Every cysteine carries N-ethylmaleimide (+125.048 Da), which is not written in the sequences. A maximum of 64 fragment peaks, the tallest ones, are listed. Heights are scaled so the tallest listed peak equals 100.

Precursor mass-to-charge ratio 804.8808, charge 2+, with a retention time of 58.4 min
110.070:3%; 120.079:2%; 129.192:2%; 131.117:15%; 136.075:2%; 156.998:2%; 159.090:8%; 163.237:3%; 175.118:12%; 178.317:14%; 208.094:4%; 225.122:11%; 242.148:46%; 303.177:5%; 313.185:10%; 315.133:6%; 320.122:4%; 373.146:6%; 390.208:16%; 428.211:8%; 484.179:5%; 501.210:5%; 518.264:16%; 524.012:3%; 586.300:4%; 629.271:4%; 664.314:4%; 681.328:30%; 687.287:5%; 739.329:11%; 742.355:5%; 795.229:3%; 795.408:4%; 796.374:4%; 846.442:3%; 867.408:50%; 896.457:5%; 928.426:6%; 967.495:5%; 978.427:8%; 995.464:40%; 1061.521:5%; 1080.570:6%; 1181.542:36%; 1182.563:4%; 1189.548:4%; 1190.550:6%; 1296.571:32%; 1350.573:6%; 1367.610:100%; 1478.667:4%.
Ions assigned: 175.118 y(1)+ | 303.177 y(2)+ | 390.208 y(3)+ | 518.264 y(4)+ | 681.328 y(5)+ | 867.408 y(6)+ | 995.464 y(7)+ | 1181.542 y(8)+ | 1296.571 y(9)+ | 1367.610 y(10)+ | 242.148 b(2)+ | 313.185 b(3)+ | 428.211 b(4)+ | 742.355 b(6)+ | 928.426 b(7)+ | 978.427 y(7)-NH3+ | 1350.573 y(10)-NH3+ | 739.329 y(11)-H2O++ | 225.122 b(2)-NH3+ | 373.146 internal-ADW | 501.210 internal-QADW | 136.075 imm(Y) | 159.090 imm(W)
Sequence: IQADWQWYQSQR (firm)
Modifications: none; Chemical formula: C73H101N21O21; Monoisotopic mass: 1607.7481 Da; Mass error: -0.6 ppm; Explained intensity: 78%; Neutral mass: 1607.747 Da

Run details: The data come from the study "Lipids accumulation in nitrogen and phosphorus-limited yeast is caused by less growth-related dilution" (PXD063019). Species listed for the study: Yarrowia lipolytica and Rhodotorula toruloides. Sample conditions: strain: IFO0880; material: cells; method: label-free data-dependent acquisition, Orbitrap Fusion Lumos. Protein digestion was performed with trypsin. How were the ions fragmented? By HCD.